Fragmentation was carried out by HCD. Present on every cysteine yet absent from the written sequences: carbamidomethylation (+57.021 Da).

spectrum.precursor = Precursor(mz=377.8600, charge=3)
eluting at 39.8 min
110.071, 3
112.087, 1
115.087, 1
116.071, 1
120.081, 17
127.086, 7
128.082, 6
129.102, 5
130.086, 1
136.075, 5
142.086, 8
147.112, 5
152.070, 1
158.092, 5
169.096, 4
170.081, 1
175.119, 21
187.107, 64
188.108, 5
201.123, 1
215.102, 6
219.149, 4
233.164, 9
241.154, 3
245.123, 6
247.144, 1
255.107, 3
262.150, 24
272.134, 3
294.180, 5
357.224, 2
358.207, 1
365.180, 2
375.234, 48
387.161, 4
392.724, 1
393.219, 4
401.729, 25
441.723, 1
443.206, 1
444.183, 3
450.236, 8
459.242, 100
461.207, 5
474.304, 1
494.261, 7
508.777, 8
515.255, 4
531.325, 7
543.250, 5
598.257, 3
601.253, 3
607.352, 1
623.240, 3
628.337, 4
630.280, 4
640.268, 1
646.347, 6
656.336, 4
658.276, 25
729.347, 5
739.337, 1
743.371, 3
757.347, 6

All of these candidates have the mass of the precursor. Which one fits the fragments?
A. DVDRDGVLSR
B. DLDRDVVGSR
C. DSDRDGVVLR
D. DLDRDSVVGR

The peptide is DVDRDGVLSR (A).

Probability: 90%
Peaks accounted for: 175.119 is y1 | 262.150 is y2 | 375.234 is y3 | 474.304 is y4 | 531.325 is y5 | 646.347 is y6 | 401.729 is y7 2+ | 459.242 is y8 2+ | 508.777 is y9 2+ | 215.102 is b2 | 601.253 is b5 | 658.276 is b6 | 757.347 is b7 | 158.092 is y1-NH3 | 245.123 is y2-NH3 | 357.224 is y3-H2O | 358.207 is y3-NH3 | 628.337 is y6-H2O | 392.724 is y7-H2O 2+ | 393.219 is y7-NH3 2+ | 450.236 is y8-H2O 2+ | 640.268 is b6-H2O | 739.337 is b7-H2O | 187.107 is a2 | 630.280 is a6 | 729.347 is a7 | 201.123 is internal-LS | 272.134 is internal-DR | 387.161 is internal-DRD | 444.183 is internal-DRDG | 112.087 is imm(R-NH3) | 188.108 is a2 isotope